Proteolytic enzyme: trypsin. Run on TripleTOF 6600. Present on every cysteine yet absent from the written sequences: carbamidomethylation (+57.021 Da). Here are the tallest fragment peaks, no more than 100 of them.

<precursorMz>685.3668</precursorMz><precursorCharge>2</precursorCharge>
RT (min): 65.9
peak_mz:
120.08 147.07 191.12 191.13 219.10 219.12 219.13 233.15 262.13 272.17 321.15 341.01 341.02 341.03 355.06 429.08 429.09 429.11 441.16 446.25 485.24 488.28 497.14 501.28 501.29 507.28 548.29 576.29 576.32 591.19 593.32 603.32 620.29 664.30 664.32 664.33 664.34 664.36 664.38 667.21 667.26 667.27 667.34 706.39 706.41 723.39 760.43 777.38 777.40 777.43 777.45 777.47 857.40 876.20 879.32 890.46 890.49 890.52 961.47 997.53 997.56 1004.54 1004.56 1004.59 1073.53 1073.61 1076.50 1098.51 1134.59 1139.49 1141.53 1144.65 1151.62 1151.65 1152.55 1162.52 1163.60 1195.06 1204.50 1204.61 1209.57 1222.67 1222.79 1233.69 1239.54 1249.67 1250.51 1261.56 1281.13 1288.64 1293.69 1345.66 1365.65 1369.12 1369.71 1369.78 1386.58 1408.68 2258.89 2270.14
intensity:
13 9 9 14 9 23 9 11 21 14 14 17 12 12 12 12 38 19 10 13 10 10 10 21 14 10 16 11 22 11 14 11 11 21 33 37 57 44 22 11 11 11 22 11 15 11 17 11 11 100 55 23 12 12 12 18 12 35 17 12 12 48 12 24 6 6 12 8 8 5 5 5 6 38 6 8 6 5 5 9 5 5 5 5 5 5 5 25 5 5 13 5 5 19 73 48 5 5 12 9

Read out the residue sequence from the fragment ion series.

A neutral mass of 1368.719 Da follows from the precursor at m/z 685.3668 with charge 2+.

From a start of water plus a proton (19.018), the y ions read from the C-terminal end:
y2 272.17: +253.15 = tentatively P + R, order unknown
y4 501.28: +229.11 = tentatively Q + T, order unknown
y5 664.34: +163.06 = Y
y6 777.43: +113.09 = L/I
y7 890.52: +113.09 = L/I
y8 1004.56: +114.04 = N
y9 1151.62: +147.06 = F
y10 1222.67: +71.05 = A
MH+ - last y ion: 147.06 = F

For the b series, read from the N-terminus and start from a proton (1.007):
b2 219.12: +218.11 = tentatively A + F, order unknown
b ion 593.32: +374.20 = a gap of unknown composition
b ion 706.39: +113.07 = L/I
b ion 997.53: +291.14 = tentatively K + Y, or Q + Y, order unknown
From: last b ion; to: whole peptide (MH+ - H2O); difference: 354.19 = a gap of unknown composition

Across the two ladders, b 997.53 to the complement of y 501.28: 128.08 = Q
Across the two ladders, b 997.53 to the complement of y 272.17: 101.03 = T

What the steps support is FAFNLLYQT(253.15 Da); they leave the rest open. L = Leu or Ile.

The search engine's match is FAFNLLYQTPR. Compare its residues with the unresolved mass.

PR weighs 253.154, for the gap of 253.15.
Calculated mass 1368.719 Da; observed 1368.719 Da.

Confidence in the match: confident
Identified fragments:
777.43,y6
664.34,y5
890.52,y7
219.12,b2
576.32,y9²⁺
501.28,y4
272.17,y2
593.32,b5
120.08,immonium F
446.25,int AFNL
1004.56,y8
997.53,b8
706.39,b6
576.29,b5-NH3
603.32,y10-NH3²⁺
191.12,a2
1134.59,y9-NH3
1151.62,y9
1222.67,y10